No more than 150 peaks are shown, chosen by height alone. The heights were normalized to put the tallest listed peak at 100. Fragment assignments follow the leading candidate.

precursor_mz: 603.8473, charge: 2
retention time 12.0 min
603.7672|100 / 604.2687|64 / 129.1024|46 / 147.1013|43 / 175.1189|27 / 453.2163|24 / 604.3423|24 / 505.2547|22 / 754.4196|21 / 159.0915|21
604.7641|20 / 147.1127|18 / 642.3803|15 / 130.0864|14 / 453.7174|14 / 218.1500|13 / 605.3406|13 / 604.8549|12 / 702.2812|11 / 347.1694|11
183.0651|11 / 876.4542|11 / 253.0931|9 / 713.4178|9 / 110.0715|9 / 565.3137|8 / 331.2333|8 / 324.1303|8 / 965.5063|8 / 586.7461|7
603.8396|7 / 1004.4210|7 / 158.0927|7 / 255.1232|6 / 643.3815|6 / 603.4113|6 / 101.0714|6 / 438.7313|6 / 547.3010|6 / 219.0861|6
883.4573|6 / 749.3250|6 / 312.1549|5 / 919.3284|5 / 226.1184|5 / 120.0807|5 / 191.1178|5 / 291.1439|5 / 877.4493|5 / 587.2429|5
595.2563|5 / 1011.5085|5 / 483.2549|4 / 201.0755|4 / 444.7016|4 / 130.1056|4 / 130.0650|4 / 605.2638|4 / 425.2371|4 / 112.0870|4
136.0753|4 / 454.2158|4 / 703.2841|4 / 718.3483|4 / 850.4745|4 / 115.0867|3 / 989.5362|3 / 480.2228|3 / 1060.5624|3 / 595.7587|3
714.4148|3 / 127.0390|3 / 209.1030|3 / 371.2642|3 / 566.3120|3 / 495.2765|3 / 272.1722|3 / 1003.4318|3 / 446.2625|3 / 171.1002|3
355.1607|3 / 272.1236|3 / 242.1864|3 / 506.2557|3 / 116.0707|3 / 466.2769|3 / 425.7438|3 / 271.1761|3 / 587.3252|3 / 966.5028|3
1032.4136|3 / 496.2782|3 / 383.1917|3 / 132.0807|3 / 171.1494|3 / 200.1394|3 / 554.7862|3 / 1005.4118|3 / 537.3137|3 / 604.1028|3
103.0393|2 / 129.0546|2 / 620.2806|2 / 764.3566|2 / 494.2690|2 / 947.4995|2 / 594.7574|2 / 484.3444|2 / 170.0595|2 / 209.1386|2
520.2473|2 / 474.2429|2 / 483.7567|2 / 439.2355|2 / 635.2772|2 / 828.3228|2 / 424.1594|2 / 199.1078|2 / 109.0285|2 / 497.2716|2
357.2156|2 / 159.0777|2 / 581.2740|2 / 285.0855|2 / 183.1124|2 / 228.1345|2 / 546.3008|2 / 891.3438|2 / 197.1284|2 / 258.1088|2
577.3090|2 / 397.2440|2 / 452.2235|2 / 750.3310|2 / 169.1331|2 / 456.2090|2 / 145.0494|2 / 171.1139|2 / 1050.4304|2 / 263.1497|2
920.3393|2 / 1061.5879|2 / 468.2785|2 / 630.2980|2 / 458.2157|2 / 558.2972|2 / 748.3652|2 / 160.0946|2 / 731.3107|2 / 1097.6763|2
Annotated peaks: {"147.1127": "y1+", "218.1500": "y2+", "331.2333": "y3+", "446.2625": "y4+", "642.3803": "y6+", "713.4178": "y7+", "850.4745": "y8+", "965.5063": "y9+", "483.2549": "y9++", "547.3010": "y10++", "242.1864": "b2+", "357.2156": "b3+", "494.2690": "b4+", "565.3137": "b5+", "876.4542": "b8+", "438.7313": "b8++", "989.5362": "b9+", "495.2765": "b9++", "1060.5624": "b10+", "129.1024": "y1-H2O+", "130.0864": "y1-NH3+", "200.1394": "y2-H2O+", "947.4995": "y9-H2O+", "474.2429": "y9-H2O++", "466.2769": "a4+", "537.3137": "a5+", "312.1549": "internal PVD", "324.1303": "internal DHA", "383.1917": "internal APVD", "425.2371": "internal PVDI", "452.2235": "internal KDHA", "496.2782": "internal PVDIA", "110.0715": "imm H", "130.1056": "y1-H2O+ iso1", "439.2355": "b8++ iso1", "483.7567": "y9++ iso1", "566.3120": "b5+ iso1", "643.3815": "y6+ iso1", "714.4148": "y7+ iso1", "966.5028": "y9+ iso1"}
ID: LKDHAPVDIAK
Confidence in the match: confident
Lower-ranked matches: n/a
Mods: none
Mass error: +2.7 ppm
Matched intensity: 26%

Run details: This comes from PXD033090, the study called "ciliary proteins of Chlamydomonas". Sample origin: Chlamydomonas reinhardtii. Recorded for this sample: strain: 21gr (CC-1690, mt+); genotype: wild type; material: cilia. Peptides were generated by digestion with trypsin. Spectra were recorded on Q Exactive HF using HCD fragmentation.